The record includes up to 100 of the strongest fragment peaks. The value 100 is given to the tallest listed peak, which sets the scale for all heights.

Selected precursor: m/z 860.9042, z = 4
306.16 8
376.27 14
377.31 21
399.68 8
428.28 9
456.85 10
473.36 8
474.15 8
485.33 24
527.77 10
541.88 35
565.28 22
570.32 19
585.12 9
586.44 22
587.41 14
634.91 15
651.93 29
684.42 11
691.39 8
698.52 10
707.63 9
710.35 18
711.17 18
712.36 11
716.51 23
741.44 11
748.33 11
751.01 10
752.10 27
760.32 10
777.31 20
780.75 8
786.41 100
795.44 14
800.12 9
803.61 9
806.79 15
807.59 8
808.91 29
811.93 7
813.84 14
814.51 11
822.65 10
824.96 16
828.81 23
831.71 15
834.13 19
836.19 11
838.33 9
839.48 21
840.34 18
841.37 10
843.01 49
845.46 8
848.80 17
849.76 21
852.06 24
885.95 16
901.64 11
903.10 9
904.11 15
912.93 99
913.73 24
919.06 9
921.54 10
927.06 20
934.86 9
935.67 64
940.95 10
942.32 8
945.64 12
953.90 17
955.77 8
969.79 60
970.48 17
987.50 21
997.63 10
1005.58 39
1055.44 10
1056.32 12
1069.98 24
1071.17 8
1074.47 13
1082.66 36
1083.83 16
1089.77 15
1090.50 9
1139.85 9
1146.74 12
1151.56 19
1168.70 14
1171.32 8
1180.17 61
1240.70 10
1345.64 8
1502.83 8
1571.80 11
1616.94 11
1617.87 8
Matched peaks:
- 306.16: y2 +MR
- 565.28: y5 +GSD
- 987.50: y9
- 1074.47: y10 +S
- 1571.80: y15
- 786.41: y15²⁺
- 836.19: y16²⁺ +V
- 912.93: y18²⁺ +PG
- 1005.58: y20²⁺ +AN
- 1069.98: y21²⁺ +E
- 1151.56: y22²⁺ +Y
- 1180.17: y23²⁺ +G
- 377.31: b1 +(+229.16)-F
- 684.42: b4 +PPL
- 741.44: b5 +G
- 1082.66: b10
- 541.88: b10²⁺
- 1139.85: b11 +G
- 1502.83: b14 +YEA
- 1616.94: b15 +N
- 885.95: b17²⁺ +PG
- 935.67: b18²⁺ +V
- 1171.32: y23-H2O²⁺
- 969.79: b9 or y19²⁺
- 1083.83: b10 isotope
- 1617.87: b15 isotope
What it could be:
  (+229.16)-FPPLGGGGGIGYEANPGVPPATMSGSMM(+15.99)GSDMR (confidence 85%)
  (+229.16)-FPPLGGGGGIGYEANPGVPPATMSGSM(+15.99)MGSDMR (confidence 15%)
Modifications: a TMT 6/10/11-plex tag on the N-terminus and oxidation on M28 | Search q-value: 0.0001 | Observed mass: 3439.588 Da

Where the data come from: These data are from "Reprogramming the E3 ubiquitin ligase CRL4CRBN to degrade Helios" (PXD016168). The sample material stems from Homo sapiens. Experimental condition: run type: fraction series; strain: Jurkat; material: cells; health: T-cell acute lymphoblastic leukemia cell line; time: 4 hours; tmt channels: vehicle (DMSO) x3, ALV1 1 µM, ALV2 1 µM; fraction: 14. The proteins underwent trypsin digestion. Mass spectrometer Orbitrap Fusion Lumos, fragmentation CID. Fragment masses are of low resolution, good to about 0.5 m/z.